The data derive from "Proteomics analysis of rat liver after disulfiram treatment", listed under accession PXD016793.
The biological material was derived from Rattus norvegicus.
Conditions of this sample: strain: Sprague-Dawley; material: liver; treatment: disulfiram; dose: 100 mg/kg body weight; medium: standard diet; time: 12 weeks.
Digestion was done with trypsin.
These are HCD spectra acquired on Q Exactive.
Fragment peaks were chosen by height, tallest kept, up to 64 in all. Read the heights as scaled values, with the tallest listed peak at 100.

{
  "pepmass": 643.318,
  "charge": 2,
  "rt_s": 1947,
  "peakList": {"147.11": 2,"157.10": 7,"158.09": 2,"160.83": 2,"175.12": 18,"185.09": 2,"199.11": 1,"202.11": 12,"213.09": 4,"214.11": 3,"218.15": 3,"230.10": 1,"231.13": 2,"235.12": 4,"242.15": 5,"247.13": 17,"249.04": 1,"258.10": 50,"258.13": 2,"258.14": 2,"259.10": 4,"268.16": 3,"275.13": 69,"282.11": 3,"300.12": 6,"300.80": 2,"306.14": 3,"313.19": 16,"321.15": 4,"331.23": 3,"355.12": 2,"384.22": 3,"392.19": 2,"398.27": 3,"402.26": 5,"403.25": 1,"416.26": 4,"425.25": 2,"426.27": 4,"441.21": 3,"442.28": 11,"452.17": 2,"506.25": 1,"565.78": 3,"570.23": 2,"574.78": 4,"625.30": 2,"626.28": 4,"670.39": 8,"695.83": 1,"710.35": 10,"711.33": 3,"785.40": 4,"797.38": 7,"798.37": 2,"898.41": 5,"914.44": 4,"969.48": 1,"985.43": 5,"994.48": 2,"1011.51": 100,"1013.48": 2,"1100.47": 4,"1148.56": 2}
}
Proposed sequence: HHPEDVEPAVR
Assignment confidence: 99%
Formula: C55H84N18O18; Monoisotopic mass: 1284.6211 Da; Explained intensity: 54%; Bonds covered: 7 of 10; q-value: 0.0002; Protein match: Aldo-keto reductase family 1 member A1 (Akr1a1, P51635); Residues: 86-96; Measured neutral mass: 1284.621 Da
Annotated peaks:
158.09,y1-17
175.12,y1
235.12,HP internal
247.13,a2
268.16,PAV internal
275.13,b2
425.25,y4-17
442.28,y4
506.25,y9^2+
565.78,y10-18^2+
570.23,PEDVE internal
574.78,y10^2+
670.39,y6
785.40,y7
914.44,y8
994.48,y9-17
1011.51,y9
1148.56,y10